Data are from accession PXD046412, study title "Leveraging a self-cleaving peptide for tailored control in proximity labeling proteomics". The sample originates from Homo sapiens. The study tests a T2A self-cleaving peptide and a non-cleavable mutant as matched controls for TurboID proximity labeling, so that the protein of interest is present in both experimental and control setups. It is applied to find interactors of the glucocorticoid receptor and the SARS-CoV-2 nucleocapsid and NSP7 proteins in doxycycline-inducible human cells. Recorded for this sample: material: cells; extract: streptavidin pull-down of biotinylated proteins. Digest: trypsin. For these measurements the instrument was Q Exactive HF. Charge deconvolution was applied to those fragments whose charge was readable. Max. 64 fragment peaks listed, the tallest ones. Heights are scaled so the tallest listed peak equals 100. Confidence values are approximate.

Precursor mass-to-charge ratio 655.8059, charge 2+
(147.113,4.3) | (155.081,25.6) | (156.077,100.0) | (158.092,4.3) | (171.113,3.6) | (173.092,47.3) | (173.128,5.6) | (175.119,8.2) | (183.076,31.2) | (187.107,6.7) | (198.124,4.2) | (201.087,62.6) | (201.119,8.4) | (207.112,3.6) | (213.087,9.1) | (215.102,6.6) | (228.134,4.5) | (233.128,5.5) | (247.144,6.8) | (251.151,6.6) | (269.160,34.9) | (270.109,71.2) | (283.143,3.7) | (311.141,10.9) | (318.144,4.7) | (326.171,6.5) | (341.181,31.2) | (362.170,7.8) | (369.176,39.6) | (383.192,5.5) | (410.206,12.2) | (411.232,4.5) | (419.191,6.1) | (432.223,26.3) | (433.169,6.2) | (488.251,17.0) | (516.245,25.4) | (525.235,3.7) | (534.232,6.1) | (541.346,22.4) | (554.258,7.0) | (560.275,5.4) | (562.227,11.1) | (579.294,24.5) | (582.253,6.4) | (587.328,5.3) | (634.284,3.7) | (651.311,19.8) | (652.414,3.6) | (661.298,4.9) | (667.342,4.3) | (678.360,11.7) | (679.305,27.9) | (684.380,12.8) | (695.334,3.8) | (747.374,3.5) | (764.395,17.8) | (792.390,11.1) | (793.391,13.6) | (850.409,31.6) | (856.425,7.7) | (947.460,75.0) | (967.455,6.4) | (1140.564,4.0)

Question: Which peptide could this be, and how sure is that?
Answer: {"EAYPGDVFYLH": "high, 99%"}

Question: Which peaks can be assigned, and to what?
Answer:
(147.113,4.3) [?] | (155.081,25.6) [PG internal] | (156.077,100.0) [y1] | (158.092,4.3) [?] | (171.113,3.6) [?] | (173.092,47.3) [a2] | (173.128,5.6) [?] | (175.119,8.2) [?] | (183.076,31.2) [b2-H2O] | (187.107,6.7) [DV-CO internal] | (198.124,4.2) [?] | (201.087,62.6) [b2] | (201.119,8.4) [?] | (207.112,3.6) [?] | (213.087,9.1) [?] | (215.102,6.6) [DV internal] | (228.134,4.5) [?] | (233.128,5.5) [?] | (247.144,6.8) [VF internal] | (251.151,6.6) [y2-H2O] | (269.160,34.9) [y2] | (270.109,71.2) [PGD internal] | (283.143,3.7) [FY-CO internal] | (311.141,10.9) [FY internal] | (318.144,4.7) [YPG internal] | (326.171,6.5) [?] | (341.181,31.2) [?] | (362.170,7.8) [DVF internal] | (369.176,39.6) [PGDV internal] | (383.192,5.5) [?] | (410.206,12.2) [VFY internal] | (411.232,4.5) [?] | (419.191,6.1) [GDVF internal] | (432.223,26.3) [y3] | (433.169,6.2) [YPGD internal] | (488.251,17.0) [?] | (516.245,25.4) [PGDVF internal] | (525.235,3.7) [DVFY internal] | (534.232,6.1) [?] | (541.346,22.4) [?] | (554.258,7.0) [?] | (560.275,5.4) [?] | (562.227,11.1) [?] | (579.294,24.5) [y4] | (582.253,6.4) [?] | (587.328,5.3) [?] | (634.284,3.7) [?] | (651.311,19.8) [?] | (652.414,3.6) [?] | (661.298,4.9) [?] | (667.342,4.3) [?] | (678.360,11.7) [y5] | (679.305,27.9) [PGDVFY internal] | (684.380,12.8) [?] | (695.334,3.8) [?] | (747.374,3.5) [?] | (764.395,17.8) [?] | (792.390,11.1) [?] | (793.391,13.6) [y6] | (850.409,31.6) [y7] | (856.425,7.7) [?] | (947.460,75.0) [y8] | (967.455,6.4) [?] | (1140.564,4.0) [?]

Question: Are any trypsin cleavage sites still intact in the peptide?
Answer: Missed cleavages: none.

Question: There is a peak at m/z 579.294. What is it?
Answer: The peak at m/z 579.294 comes from y4, that is, the last 4 residues (FYLH), charge 1+.

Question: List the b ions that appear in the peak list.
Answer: b2.